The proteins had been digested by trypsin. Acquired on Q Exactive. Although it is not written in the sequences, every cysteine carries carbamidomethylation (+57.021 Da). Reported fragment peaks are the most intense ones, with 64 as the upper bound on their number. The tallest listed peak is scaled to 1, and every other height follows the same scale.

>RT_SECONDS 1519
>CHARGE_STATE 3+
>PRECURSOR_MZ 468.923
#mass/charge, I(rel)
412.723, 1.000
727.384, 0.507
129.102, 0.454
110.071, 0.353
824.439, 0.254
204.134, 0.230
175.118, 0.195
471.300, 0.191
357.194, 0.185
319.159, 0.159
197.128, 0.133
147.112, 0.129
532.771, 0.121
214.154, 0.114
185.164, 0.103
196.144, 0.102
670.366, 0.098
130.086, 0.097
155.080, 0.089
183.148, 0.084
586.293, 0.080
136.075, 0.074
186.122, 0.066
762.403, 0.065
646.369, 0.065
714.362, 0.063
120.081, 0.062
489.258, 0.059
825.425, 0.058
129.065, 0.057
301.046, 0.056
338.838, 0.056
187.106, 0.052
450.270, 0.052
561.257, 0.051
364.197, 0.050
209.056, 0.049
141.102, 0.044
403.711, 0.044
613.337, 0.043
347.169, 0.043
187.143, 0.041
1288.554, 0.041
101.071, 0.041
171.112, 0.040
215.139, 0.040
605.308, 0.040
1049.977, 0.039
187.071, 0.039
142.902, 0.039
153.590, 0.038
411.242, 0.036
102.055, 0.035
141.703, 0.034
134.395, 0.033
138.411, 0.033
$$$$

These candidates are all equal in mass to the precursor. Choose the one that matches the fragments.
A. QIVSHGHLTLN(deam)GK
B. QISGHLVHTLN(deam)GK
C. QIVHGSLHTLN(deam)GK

The answer is QIVSHGHLTLN(deam)GK, option A. Counting the matched b and y ions gives 6 for A, 3 for B and 4 for C.

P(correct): 99%
Ions assigned:
  129.102 y1-18
  110.071 imm. H
  204.134 y2
  319.159 y3
  147.112 y1
  532.771 y10(2+)
  214.154 a2
  130.086 y1-17
  186.122 y2-18
  646.369 y6
  489.258 y9(2+)
  187.106 y2-17
  101.071 a1
  605.308 b6-17